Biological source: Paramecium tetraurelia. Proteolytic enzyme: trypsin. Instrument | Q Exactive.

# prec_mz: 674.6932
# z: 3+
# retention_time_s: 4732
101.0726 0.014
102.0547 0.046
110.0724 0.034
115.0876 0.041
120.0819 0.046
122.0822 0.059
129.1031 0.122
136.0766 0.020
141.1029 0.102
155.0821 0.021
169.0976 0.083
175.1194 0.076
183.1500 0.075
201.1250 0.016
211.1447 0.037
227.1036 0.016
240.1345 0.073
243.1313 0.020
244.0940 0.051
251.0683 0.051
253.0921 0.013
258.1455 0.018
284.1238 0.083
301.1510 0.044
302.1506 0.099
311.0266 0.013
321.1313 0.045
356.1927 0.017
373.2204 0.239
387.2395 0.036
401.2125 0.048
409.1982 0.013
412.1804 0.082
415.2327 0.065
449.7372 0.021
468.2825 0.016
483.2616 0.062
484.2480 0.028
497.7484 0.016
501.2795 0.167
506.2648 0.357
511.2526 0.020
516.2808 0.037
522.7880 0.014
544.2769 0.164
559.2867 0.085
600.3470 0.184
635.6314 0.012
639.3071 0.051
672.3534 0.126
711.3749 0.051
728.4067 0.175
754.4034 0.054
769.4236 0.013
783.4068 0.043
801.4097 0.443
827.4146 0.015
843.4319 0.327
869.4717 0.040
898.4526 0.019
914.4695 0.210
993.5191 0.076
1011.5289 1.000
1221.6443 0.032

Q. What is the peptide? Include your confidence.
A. KEPGFLEPLPADQVQPTR
Probability: 99%

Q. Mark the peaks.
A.
175.1194 → y1+
373.2204 → y3+
501.2795 → y4+
600.3470 → y5+
728.4067 → y6+
843.4319 → y7+
914.4695 → y8+
1011.5289 → y9+
506.2648 → y9++
258.1455 → b2+
559.2867 → b5+
801.4097 → b7+
401.2125 → b7++
449.7372 → b8++
356.1927 → y3-NH3+
483.2616 → y4-H2O+
484.2480 → y4-NH3+
711.3749 → y6-NH3+
993.5191 → y9-H2O+
497.7484 → y9-NH3++
240.1345 → b2-H2O+
169.0976 → b3-H2O++
783.4068 → b7-H2O+
155.0821 → internal PG
183.1500 → internal PL-CO
211.1447 → internal PL
227.1036 → internal EP
244.0940 → internal DQ
284.1238 → internal EPG
302.1506 → internal PGF
412.1804 → internal PADQ
415.2327 → internal PGFL
511.2526 → internal PADQV
544.2769 → internal PGFLE
639.3071 → internal PADQVQ
102.0547 → imm. E
120.0819 → imm. F

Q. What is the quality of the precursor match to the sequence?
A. Theoretical m/z 674.6933; mass error -0.2 ppm.

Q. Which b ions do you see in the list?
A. b2, b5, b7 and b8.

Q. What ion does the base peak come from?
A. The m/z 1011.5289 peak is y9+, meaning the last 9 residues (PADQVQPTR), charge 1+.

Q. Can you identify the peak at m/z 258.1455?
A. m/z 258.1455 corresponds to b2+, i.e. the first 2 residues (KE), charge 1+.